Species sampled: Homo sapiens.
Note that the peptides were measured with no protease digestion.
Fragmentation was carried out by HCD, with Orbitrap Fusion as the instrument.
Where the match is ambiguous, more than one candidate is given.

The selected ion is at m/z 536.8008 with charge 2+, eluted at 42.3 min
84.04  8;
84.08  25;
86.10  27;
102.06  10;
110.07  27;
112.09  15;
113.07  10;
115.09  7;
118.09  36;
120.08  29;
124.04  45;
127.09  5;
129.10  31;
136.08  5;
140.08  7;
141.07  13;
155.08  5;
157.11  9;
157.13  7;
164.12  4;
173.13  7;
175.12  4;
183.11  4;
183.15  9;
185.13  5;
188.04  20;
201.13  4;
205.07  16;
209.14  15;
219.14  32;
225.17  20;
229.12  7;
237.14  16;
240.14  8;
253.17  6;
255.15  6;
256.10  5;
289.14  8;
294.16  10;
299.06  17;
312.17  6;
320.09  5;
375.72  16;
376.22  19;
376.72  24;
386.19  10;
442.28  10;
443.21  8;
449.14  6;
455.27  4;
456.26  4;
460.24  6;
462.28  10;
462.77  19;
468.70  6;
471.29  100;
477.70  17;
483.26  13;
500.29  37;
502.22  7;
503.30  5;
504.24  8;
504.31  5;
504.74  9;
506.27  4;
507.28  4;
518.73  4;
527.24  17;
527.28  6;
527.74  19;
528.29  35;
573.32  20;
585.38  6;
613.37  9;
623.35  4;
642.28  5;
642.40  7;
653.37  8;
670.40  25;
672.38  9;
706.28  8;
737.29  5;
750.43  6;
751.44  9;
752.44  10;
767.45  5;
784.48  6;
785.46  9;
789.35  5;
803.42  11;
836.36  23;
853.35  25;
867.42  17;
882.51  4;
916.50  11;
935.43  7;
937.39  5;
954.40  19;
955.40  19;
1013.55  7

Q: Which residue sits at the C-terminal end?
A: Methionine (M)

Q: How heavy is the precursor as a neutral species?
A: It comes to 1071.587 Da, via (m/z − 1.00728) × 2.

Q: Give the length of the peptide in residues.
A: It has 9 residues.

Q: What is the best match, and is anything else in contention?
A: RLTEIGPRM (99%)

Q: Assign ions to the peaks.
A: 460.24: y4 | 573.32: y5 | 803.42: y7 | 916.50: y8 | 500.29: b4 | 613.37: b5 | 670.40: b6 | 767.45: b7 | 462.28: b8++ | 289.14: y2-NH3 | 386.19: y3-NH3 | 443.21: y4-NH3 | 253.17: b2-NH3 | 483.26: b4-NH3 | 653.37: b6-NH3 | 585.38: a5 | 642.40: a6 | 528.29: parent-NH3++ | 84.04: immonium E-H2O | 86.10: immonium L/I | 102.06: immonium E | 112.09: immonium R-NH3
Probable co-eluting peptide: GM[Oxidation]DEKEFTV (2+, m/z 536.24): 118.09: y1 | 205.07: b2 | 219.14: y2 | 320.09: b3 | 449.14: b4 | 623.35: y5 | 706.28: b6 | 853.35: b7 | 867.42: y7 | 954.40: b8